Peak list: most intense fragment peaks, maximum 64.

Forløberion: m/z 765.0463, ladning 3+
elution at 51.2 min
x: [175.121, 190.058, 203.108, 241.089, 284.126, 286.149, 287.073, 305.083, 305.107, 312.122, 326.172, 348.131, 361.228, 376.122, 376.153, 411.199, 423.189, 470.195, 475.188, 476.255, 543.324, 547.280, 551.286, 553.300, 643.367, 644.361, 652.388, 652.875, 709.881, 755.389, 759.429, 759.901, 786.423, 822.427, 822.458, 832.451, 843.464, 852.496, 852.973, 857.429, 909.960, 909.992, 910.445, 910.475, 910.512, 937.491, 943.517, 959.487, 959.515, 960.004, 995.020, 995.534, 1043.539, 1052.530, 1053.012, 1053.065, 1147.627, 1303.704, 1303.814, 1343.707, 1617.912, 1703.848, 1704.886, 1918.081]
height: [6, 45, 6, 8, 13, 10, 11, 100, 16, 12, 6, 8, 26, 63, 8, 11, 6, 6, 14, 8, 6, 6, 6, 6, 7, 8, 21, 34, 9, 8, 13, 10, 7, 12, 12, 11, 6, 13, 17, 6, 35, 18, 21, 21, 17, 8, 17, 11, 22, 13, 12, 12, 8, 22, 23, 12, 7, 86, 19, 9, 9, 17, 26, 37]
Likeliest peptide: [Acetyl]-M[Oxidation]DAVDSVVDPLRDFAKDSVR
Estimated probability: 0.99
Mods: acetylation on the N-terminus and oxidation on M1; Elemental formula: C97H157N27O35S; Theoretical neutral mass: 2292.1056 Da; Share of listed intensity explained: 63%; From protein: Protein transport protein Sec61 subunit gamma (Os02g0178400_0, A0A8J8Y7L4); Species: Zea mays; Residues whose order the peaks leave open: S6-V7, P10-L11, F14-K16, S18-V19
Fragment matches: 175.12: y1 | 190.06: b1 | 241.09: b2-CH4SO | 287.07: b2-H2O | 305.08: b2 | 312.12: b3-CH4SO | 326.17: DPL internal | 348.13: a3 | 361.23: y3 | 376.12: b3 | 475.19: b4 | 476.26: y4 | 547.28: y9²⁺ | 643.37: y11-H2O²⁺ | 652.39: y11²⁺ | 709.88: y12²⁺ | 759.43: y13²⁺ | 822.46: y7 | 843.46: y15-H2O²⁺ | 852.50: y15²⁺ | 909.96: y16²⁺ | 910.48: y16²⁺ iso1 | 937.49: y8 | 959.52: y17²⁺ | 960.00: y17²⁺ iso1 | 995.02: y18²⁺ | 995.53: y18²⁺ iso1 | 1043.54: y19-H2O²⁺ | 1052.53: y19²⁺ | 1303.70: y11 | 1703.85: y15 | 1918.08: y17

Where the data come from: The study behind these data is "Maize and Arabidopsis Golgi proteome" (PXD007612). Species in the dataset: Arabidopsis thaliana and Zea mays. The protein sample was treated with trypsin for digestion. Measurements were performed with TripleTOF 5600 as the instrument.